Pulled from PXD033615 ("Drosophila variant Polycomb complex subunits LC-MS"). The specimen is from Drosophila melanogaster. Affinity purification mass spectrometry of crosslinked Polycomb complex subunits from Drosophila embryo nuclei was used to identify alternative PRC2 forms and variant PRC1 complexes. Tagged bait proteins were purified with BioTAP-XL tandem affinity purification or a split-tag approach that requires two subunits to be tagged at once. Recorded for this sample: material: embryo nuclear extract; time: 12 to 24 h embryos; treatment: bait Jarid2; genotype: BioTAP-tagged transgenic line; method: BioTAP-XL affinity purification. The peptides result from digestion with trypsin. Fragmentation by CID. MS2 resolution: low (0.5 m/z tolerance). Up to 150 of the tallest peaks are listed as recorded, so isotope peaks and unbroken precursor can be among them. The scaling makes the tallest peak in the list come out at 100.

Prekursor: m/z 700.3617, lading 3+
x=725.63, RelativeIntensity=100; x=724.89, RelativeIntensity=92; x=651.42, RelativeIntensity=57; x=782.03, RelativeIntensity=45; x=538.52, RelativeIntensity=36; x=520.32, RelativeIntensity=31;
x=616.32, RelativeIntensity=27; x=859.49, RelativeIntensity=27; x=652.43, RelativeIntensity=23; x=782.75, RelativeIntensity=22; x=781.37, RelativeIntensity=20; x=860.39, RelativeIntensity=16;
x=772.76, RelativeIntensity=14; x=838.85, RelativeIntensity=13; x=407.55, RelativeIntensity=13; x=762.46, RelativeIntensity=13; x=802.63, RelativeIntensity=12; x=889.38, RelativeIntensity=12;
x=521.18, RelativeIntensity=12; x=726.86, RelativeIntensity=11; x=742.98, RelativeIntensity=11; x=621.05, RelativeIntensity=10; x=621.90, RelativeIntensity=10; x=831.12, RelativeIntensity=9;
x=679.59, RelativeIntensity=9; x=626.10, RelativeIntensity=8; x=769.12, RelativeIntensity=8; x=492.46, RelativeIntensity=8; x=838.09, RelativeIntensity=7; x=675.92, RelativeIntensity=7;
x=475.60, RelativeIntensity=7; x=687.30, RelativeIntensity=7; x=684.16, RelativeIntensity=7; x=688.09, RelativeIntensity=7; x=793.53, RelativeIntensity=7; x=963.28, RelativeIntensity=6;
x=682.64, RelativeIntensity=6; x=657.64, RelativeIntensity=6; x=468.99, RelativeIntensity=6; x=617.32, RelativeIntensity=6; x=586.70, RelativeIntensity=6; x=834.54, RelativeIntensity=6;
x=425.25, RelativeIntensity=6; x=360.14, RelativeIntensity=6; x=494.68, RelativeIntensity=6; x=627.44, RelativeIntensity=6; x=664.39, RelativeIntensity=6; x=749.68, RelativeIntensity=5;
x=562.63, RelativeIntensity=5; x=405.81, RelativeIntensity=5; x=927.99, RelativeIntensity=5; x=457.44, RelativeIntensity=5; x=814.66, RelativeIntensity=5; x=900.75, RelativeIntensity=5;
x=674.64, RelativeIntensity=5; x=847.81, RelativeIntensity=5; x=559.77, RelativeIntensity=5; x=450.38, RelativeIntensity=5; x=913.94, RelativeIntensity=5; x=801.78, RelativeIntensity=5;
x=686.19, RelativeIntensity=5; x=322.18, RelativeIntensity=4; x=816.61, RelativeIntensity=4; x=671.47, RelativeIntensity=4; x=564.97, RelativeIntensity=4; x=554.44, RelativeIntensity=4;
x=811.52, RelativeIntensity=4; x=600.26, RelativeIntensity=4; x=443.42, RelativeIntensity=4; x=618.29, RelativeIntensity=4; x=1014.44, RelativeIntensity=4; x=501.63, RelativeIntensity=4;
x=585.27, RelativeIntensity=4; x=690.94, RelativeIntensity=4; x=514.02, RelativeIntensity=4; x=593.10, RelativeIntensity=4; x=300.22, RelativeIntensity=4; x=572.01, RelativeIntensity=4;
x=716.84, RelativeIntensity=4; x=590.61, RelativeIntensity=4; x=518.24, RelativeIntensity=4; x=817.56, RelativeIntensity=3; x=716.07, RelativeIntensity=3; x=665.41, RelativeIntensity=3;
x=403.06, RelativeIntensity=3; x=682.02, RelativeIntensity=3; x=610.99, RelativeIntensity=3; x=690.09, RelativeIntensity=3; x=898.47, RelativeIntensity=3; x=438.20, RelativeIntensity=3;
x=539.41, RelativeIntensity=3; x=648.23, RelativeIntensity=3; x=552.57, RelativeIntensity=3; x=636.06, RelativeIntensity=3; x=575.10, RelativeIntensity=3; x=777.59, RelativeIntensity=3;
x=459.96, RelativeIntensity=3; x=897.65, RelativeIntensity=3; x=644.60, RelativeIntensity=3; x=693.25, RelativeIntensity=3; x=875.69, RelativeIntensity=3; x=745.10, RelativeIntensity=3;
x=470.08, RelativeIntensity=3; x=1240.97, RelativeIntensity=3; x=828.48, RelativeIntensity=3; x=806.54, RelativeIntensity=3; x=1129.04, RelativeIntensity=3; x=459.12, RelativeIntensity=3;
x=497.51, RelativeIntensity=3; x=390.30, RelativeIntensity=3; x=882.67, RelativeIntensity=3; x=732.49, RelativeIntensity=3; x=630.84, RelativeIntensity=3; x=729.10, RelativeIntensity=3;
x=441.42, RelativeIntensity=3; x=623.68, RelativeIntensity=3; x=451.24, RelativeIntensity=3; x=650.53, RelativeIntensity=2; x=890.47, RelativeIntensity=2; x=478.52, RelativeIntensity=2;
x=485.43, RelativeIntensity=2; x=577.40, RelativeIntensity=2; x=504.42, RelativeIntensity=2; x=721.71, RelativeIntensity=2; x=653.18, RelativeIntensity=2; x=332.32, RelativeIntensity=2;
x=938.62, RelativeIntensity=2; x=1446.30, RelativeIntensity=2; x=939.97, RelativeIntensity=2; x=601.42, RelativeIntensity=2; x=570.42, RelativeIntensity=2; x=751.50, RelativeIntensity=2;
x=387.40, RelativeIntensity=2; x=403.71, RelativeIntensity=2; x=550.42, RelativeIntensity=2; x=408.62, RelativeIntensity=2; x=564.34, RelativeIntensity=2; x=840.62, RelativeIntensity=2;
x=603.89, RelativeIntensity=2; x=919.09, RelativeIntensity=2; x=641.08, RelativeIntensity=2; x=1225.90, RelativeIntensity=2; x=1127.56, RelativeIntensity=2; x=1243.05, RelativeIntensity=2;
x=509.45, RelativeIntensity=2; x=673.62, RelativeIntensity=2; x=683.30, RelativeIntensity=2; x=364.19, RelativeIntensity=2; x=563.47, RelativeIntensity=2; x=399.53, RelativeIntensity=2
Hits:
1. (pyro)-QIVTLLPEHLLGDAFM(ox)M(ox)R 0.99
PTMs: cyclisation to pyroglutamate on the N-terminus, oxidation on M16 and oxidation on M17
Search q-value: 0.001
Protein match: ATP-dependent chromatin assembly factor large subunit (Acf, Q9V9T4)
Precursor neutral mass: 2098.063 Da
Stretches of unproven order: Q1-I2, V3-L5, P7-L11, D13-A14, F15-M16, M17-R18
Peak identities:
520.32	b5-H2O
521.18	b5-H2O iso1
538.52	b5
539.41	b5 iso1
616.32	y4
617.32	y4 iso1
621.05	b11++
626.10	y16+++
651.42	b6
652.43	b6 iso1
724.89	y12++
772.76	y13-H2O++
781.37	y13++
802.63	y6
859.49	y7
860.39	y7 iso1
889.38	b16++
1240.97	b11